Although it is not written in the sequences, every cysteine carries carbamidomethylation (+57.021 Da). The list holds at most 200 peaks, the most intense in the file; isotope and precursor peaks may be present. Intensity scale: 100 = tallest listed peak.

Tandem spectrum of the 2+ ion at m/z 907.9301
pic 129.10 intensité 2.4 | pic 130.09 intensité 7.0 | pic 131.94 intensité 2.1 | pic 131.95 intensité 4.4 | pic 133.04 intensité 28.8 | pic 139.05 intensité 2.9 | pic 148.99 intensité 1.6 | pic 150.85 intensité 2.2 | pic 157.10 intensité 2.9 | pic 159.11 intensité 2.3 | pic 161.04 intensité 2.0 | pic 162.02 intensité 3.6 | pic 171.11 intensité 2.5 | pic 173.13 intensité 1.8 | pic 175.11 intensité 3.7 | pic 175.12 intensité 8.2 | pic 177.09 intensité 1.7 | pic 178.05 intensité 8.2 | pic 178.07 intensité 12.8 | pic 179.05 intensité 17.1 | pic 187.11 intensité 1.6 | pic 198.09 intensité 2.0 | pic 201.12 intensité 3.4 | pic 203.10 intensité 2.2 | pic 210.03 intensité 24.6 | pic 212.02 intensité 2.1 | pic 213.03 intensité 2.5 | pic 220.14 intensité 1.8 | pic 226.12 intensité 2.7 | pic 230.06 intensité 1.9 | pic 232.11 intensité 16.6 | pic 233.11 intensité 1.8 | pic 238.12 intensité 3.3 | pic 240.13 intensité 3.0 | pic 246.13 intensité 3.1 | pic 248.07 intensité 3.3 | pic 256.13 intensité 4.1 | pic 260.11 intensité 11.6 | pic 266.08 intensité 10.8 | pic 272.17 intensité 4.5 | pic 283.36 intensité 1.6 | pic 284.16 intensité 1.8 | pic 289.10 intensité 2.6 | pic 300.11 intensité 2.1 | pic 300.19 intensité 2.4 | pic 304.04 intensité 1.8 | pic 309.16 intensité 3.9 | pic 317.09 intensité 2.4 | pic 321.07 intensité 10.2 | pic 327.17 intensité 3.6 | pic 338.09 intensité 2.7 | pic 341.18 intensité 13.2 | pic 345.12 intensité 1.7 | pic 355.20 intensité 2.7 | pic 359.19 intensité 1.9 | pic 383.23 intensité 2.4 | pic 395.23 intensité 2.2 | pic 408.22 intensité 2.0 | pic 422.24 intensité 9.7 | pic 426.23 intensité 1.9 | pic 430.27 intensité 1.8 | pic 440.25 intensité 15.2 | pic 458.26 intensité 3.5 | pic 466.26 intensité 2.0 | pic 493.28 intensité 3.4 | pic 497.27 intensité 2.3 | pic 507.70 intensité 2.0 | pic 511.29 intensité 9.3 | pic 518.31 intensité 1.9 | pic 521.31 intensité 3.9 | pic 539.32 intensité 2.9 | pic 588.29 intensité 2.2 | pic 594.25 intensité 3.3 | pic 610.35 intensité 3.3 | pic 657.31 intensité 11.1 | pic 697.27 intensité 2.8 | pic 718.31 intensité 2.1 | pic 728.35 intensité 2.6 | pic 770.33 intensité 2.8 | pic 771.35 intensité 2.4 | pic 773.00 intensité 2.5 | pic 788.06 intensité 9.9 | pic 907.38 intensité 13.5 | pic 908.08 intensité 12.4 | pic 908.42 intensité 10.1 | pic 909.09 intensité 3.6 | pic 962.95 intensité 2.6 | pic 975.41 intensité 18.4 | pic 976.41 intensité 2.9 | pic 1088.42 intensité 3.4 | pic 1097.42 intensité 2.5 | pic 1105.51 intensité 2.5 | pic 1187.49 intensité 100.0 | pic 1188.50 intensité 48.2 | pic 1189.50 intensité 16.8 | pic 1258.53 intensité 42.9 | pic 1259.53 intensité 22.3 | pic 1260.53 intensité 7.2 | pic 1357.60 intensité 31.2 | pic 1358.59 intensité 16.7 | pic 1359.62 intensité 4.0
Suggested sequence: GSITVVAPDSCAPCQPR (confidence 99%)
Modifications: only the fixed ones
Intensity explained: 57%
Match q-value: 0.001
Protein's organism: Homo sapiens
Fragment ions:
133.04  imm. C(cam)
171.11  internal VA
173.13  internal SI-CO
175.12  y1
201.12  internal SI
226.12  internal QP
230.06  internal SC-H2O
240.13  b3-H2O
248.07  internal SC
272.17  y2
289.10  internal CQ
300.19  internal TVV
341.18  b4-H2O
359.19  b4
440.25  b5-H2O
458.26  b5
539.32  b6-H2O
594.25  y10++
610.35  b7-H2O
657.31  y5
728.35  y6
975.41  y8
976.41  y8 M+1
1187.49  y10
1188.50  y10 M+1
1189.50  y10 M+2
1258.53  y11
1259.53  y11 M+1
1260.53  y11 M+2
1357.60  y12
1358.59  y12 M+1

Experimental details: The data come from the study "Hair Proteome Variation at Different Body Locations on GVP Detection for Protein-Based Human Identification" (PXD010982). The material is from Homo sapiens. The study examines how the hair proteome varies between body locations (head, arm, pubic) and whether this affects detection of genetically variant peptides used for protein-based human identification. Single one-inch hairs from three individuals, four replicate hairs per body location, were analysed by bottom-up proteomics, including one replicate set prepared by protein/DNA co-extraction. Recorded for this sample: material: hair. Enzyme: trypsin. Instrument: Q Exactive; fragmentation: HCD.